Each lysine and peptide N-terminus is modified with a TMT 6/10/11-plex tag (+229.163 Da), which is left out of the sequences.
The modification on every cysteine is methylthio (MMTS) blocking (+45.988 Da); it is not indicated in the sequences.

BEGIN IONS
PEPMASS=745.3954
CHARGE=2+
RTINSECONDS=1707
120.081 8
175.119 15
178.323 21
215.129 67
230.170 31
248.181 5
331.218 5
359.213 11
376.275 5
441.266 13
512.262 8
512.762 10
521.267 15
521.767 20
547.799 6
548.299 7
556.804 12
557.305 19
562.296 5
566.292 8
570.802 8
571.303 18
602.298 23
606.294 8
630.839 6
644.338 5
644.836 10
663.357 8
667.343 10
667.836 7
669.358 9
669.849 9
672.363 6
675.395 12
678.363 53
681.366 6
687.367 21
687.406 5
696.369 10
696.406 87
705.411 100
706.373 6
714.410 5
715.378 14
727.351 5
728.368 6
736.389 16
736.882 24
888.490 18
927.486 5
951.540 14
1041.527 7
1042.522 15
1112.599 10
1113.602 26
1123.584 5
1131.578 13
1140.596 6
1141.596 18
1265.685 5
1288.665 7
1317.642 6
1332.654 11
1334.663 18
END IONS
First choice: EGADY[Phospho]KLR
Conf.: high
Modifications: phosphorylation on Y5
Molecular formula: C57[13C]8H107N14[15N]2O21P
Theoretical neutral mass: 1488.7743 Da
Error: +1.3 ppm
Backbone bonds with an ion: 3 of 7
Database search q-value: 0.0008
What each peak is: 175.12 = y1, 230.17 = intact tag, 331.22 = a1, 359.21 = b1, 566.29 = y7++, 602.30 = b4, 696.41 = precursor-H3PO4++, 736.39 = precursor-H2O++, 736.88 = precursor-NH3++, 888.49 = y4, 1131.58 = y7

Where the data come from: Species sampled: Mus musculus. Recorded for this sample: strain: C57BL/6J; material: quadriceps muscle; extract: TiO2 phosphopeptide enrichment (acetyl-lysine flow-through); sex: male; mixed groups: young, aged, aged + Corylin, pooled reference. Proteins were digested with trypsin. The mass spectrometer was Orbitrap Fusion Lumos.